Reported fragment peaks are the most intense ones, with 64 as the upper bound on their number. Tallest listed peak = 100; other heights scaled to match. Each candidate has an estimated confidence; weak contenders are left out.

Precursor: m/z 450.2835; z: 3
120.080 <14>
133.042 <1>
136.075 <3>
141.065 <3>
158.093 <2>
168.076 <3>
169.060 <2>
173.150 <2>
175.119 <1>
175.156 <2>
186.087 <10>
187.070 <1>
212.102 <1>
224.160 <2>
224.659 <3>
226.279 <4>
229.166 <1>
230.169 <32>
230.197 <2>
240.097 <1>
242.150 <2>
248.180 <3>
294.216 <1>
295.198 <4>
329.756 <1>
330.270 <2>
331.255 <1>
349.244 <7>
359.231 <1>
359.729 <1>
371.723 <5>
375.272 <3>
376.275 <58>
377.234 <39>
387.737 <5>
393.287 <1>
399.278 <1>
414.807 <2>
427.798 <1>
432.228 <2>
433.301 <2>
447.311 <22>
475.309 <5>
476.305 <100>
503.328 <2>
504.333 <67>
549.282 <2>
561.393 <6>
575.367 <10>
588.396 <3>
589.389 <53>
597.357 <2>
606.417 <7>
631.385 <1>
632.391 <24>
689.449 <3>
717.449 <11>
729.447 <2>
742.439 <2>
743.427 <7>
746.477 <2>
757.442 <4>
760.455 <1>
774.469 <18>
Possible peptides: {"[TMT6plex]-FVIQGAGAK[TMT6plex]": "99%"}
Chemical formula: C57[13C]8H107N13[15N]2O15
Theoretical neutral mass: 1347.8280 Da
Precursor error: +0.5 ppm
Intensity explained: 84%
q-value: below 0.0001
Taxon: Homo sapiens
Neutral mass: 1347.829 Da
Order not shown by the fragments: none
Assigned peaks:
Imm-F 120.080
int(QG-CO) 158.093
int(QG) 186.087
y(2)++ 224.160
tag ion 230.169
int(IQ) 242.150
a(1) 349.244
y(1) 376.275
b(1) 377.234
y(2) 447.311
b(2) 476.305
y(3) 504.333
a(3) 561.393
y(4) 575.367
b(3) 589.389
y(5) 632.391
a(4) 689.449
b(4) 717.449
y(6)-NH3 743.427
a(5) 746.477
b(5)-NH3 757.442
y(6) 760.455
b(5) 774.469

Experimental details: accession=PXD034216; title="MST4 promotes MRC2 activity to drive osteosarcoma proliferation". Sample: Homo sapiens. Recorded for this sample: strain: SaOS-2; material: osteosarcoma cells; tmt mix: MST4 overexpression and empty vector control, three replicates each. The digestion used trypsin. Instrument = Orbitrap Fusion; fragmentation = HCD.